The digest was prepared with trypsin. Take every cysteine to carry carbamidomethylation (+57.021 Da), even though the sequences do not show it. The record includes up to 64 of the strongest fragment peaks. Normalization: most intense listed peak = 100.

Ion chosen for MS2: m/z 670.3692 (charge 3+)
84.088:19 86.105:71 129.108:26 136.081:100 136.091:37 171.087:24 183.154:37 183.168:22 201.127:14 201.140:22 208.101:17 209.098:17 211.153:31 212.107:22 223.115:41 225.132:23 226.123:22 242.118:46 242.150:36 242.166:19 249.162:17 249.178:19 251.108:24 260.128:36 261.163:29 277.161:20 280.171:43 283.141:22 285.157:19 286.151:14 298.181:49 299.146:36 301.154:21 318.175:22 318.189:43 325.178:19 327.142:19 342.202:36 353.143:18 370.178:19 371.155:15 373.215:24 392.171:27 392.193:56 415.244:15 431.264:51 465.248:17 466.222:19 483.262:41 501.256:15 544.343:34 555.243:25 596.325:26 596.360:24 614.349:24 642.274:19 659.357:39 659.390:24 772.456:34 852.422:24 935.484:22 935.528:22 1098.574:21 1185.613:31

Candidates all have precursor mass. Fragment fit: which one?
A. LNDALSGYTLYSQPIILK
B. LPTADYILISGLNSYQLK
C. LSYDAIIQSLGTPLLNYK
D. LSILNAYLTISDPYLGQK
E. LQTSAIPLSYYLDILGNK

E. Matched ions (b and y): 1 for A, 0 for B, 1 for C, 1 for D and 12 for E.

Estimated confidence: 0.99
Fragment ions:
225.132 → b2-NH3
242.150 → b2
260.128 → TSA internal
261.163 → y2
285.157 → LGN internal
298.181 → PLS internal
301.154 → y3-NH3
318.175 → y3
325.178 → b3-H2O
342.202 → LDI internal
431.264 → y4
483.262 → b5-H2O
501.256 → b5
544.343 → y5
555.243 → YYLD internal
596.325 → b6-H2O
614.349 → b6
659.357 → y6
772.456 → y7
935.528 → y8
1098.574 → y9
1185.613 → y10